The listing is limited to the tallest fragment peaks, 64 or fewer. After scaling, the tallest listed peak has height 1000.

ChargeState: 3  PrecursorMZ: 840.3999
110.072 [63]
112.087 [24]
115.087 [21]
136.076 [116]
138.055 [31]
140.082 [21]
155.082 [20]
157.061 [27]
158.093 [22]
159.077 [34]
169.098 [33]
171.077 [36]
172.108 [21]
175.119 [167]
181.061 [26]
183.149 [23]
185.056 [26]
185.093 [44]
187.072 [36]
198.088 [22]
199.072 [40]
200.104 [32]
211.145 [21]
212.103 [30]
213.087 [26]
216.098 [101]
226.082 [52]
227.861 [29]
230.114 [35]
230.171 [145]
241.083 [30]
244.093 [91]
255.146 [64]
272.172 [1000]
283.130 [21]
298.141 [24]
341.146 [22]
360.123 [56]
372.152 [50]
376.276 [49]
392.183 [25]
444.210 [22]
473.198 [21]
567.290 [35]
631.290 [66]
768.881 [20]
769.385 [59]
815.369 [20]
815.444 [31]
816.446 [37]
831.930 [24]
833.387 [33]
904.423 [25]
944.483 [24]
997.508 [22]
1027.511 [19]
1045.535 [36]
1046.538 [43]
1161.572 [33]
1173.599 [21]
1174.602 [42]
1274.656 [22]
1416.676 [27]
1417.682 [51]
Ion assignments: imm R-NH3 at 112.087, imm Y at 136.076, y1-NH3 at 158.093, int. EG-CO at 159.077, int. AQ-CO at 172.108, y1 at 175.119, int. PL-CO at 183.149, int. DP-CO at 185.093, int. EG at 187.072, int. AQ at 200.104, int. PL at 211.145, int. QT-H2O at 212.103, int. DP at 213.087, a2 at 216.098, b2-H2O at 226.082, int. QT at 230.114, b2 at 244.093, y2-NH3 at 255.146, y2 at 272.172, int. PM[Oxidation]D at 360.123, b3 at 372.152, int. YLD at 392.183, b4 at 473.198, y5-CH4SO at 567.290, y5 at 631.290, y7-CH4SO at 769.385, b7 at 815.369, y7 at 833.387, y8 at 904.423, b12 at 1416.676
Rank 1: NEQTEGRPLYLDAQATTPM[Oxidation]DPR, likely, 80%; else NEQTEGRPLYLDAQATTP[Oxidation]MDPR, unlikely, 10%
Localization is not certain.

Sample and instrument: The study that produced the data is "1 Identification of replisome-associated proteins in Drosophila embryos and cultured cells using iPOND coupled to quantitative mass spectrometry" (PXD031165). The origin of the sample is Drosophila melanogaster. Experimental condition: extract: iPOND streptavidin pull-down of EdU-labelled nascent chromatin; multiplexed conditions: EdU pulse and thymidine chase replicates. Protease for the digest: trypsin. Fragmented by HCD.